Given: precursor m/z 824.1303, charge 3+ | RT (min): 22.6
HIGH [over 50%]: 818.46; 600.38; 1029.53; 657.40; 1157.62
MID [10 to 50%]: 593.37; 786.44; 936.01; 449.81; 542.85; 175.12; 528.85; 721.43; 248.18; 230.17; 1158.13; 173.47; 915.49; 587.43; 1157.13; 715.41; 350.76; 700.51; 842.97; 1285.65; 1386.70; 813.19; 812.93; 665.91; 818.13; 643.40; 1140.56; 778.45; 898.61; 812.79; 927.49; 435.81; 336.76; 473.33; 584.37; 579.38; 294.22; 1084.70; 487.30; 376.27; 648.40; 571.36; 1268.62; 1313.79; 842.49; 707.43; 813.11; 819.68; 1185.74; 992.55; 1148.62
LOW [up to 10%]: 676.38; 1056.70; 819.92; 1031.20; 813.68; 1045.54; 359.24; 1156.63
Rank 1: (tmt)-K(tmt)LPTWTQQNEADIQLAR (almost certain, 99%)
Modifications: a TMT 6/10/11-plex tag on the N-terminus and a TMT 6/10/11-plex tag on K1; Elemental formula: C104[13C]8H182N28[15N]2O32; Calculated monoisotopic mass: 2469.3746 Da; Backbone bonds with an ion: 14 of 16; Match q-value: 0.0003; Organism: Chaetomium thermophilum; Measured neutral mass: 2469.369 Da
Peak assignments:
mz,ion
175.12,y1
359.24,y3
487.30,y4
600.38,y5
715.41,y6
786.44,y7
915.49,y8
1029.53,y9
1285.65,y11
1386.70,y12
587.43,b1
294.22,b1^2
700.51,b2
350.76,b2^2
898.61,b4
449.81,b4^2
1084.70,b5
542.85,b5^2
1185.74,b6
593.37,b6^2
1313.79,b7
657.40,b7^2
721.43,b8^2
778.45,b9^2
842.97,b10^2
936.01,b12^2
992.55,b13^2
1140.56,y10-17
1268.62,y11-17
584.37,b6-18^2
648.40,b7-18^2
927.49,b12-17^2
1056.70,a5
818.13,prec-18^3
818.46,prec-17^3
230.17,tag ion

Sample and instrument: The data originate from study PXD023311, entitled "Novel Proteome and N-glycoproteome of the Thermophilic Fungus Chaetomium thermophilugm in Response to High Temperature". The sample comes from Thermochaetoides thermophila. Sample conditions: strain: CGMCC 3.17990; material: mycelium; medium: CCM medium; time: 3 days growth; temperature: 30, 50 and 55 °C mixed in one TMT set; fraction: 13. Digestion of the proteins employed trypsin. Tandem mass spectra were obtained on Q Exactive Plus by means of HCD fragmentation.